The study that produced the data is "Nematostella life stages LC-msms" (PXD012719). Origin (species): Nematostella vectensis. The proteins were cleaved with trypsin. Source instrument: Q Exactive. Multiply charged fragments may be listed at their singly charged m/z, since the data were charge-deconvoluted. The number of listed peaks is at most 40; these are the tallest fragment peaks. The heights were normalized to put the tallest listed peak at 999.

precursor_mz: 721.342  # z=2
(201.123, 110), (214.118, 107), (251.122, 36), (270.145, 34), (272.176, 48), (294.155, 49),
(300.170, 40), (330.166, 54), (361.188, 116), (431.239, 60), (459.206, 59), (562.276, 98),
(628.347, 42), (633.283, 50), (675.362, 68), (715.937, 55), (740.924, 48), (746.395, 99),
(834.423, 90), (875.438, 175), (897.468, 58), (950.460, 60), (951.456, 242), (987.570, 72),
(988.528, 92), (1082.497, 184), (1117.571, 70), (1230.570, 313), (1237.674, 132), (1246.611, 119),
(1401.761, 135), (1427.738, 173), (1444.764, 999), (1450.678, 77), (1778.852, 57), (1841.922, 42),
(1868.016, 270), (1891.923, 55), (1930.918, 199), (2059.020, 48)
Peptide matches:
  NVFMGFLNNEEK, 90%
Modifications: none
Matched intensity: 11%
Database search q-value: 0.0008
Species: Nematostella vectensis
Precursor neutral mass: 1440.669 Da
Residues the ladder does not order: N1-V2, G5-L7, N8-K12
Peak assignments: 875.44 -> y7-H2O, 361.19 -> b3, 214.12 -> b2, 950.46 -> y8, 633.28 -> y5